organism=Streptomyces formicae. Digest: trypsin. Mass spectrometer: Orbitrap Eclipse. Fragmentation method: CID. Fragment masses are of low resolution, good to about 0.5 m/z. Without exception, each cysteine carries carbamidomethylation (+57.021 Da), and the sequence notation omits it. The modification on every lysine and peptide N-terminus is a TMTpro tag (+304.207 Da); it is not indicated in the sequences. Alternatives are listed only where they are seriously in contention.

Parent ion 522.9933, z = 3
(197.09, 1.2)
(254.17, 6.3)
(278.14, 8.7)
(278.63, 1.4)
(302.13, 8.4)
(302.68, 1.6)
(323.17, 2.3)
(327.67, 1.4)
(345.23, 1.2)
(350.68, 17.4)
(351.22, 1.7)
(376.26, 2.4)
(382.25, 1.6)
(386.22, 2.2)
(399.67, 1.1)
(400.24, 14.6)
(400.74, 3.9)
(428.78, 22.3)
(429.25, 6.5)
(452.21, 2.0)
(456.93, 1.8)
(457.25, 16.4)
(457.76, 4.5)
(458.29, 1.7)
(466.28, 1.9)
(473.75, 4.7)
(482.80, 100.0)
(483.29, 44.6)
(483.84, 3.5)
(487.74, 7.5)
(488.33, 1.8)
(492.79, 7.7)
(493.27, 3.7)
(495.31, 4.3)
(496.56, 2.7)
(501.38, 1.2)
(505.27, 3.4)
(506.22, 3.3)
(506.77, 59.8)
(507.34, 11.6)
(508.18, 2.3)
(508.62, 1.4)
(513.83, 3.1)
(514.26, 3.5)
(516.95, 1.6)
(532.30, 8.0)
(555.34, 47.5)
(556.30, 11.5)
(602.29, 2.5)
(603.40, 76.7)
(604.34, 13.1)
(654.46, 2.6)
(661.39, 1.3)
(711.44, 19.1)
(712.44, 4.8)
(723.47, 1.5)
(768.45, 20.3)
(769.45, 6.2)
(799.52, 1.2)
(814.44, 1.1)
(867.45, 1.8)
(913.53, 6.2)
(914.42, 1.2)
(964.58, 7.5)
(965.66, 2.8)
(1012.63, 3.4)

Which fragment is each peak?
mz,ion
482.80,y10++
603.40,b3
506.77,b8++
555.34,y5
428.78,b6++
768.45,y8
711.44,y7
350.68,b4++
457.25,b7++
400.24,b5++
604.34,b3 13C
556.30,y5 13C
278.14,y5++
302.13,b3++
532.30,b2
964.58,y10
769.45,y8 13C
913.53,b7
712.44,y7 13C
514.26,b2-H2O
1012.63,b8
965.66,y10 13C
654.46,y6
914.42,b7 13C

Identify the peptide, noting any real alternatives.
NLAPVGGVPLVAR
Reliability: 99%
Alternatives: none in contention

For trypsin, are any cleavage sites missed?
Missed cleavages: none.

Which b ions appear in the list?
b2, b3, b4, b5, b6, b7 and b8.